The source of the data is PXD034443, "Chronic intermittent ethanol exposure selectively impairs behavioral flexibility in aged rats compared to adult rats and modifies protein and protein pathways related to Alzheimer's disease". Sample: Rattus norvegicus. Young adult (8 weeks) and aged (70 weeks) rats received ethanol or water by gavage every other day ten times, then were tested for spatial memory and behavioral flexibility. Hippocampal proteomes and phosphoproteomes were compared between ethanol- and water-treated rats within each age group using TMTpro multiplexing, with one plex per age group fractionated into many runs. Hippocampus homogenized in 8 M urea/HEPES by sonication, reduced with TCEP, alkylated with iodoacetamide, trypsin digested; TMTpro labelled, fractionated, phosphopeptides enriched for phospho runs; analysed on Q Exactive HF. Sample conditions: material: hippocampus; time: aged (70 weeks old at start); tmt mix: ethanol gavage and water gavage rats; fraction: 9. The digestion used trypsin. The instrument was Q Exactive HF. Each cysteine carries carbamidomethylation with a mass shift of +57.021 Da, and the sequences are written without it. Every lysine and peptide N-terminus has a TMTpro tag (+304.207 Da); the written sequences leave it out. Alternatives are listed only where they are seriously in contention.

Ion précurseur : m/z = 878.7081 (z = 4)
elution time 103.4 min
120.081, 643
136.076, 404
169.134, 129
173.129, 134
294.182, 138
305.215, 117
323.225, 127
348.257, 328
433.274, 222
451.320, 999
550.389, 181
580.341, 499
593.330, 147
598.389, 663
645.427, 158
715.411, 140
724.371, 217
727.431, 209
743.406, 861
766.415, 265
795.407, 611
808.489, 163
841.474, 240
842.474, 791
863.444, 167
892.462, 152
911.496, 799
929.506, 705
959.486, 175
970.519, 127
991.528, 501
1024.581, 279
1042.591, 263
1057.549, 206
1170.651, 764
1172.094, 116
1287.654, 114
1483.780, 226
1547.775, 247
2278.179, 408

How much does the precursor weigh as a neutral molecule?
Evaluating 4 × (m/z − 1.00728) gives 3510.803 Da.

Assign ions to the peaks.
451.320 [y1], 598.389 [y2], 727.431 [y3], 841.474 [y4], 970.519 [y5], 1057.549 [y6], 1547.775 [y10], 433.274 [b1], 580.341 [b2], 743.406 [b3], 842.474 [b4], 929.506 [b5], 1042.591 [b6], 1170.651 [b7], 1287.654 [y8-CH4SO], 1483.780 [y10-CH4SO], 2278.179 [y18-CH4SO], 911.496 [b5-H2O], 1024.581 [b6-H2O], 715.411 [a3], 294.182 [int. PPV], 593.330 [int. PPVGEL], 120.081 [Imm-F], 136.076 [Imm-Y], 305.215 [cleaved tag]

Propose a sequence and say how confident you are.
QFYVSIQPPVGELMAPVFM(+15.99)SENEFK (good); else QFYVSIQPPVGELM(+15.99)APVFMSENEFK (speculative)
The peaks do not settle the modification site.

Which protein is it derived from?
AP-3 complex subunit beta (Ap3b2, A0ABK0LE23), residues 1002 to 1026; number of other genes with the same peptide: 1.

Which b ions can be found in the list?
b1, b2, b3, b4, b5, b6 and b7.

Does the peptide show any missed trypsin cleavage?
There are none.

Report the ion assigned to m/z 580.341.
m/z 580.341 = b2; the first 2 residues (QF), charge 1+.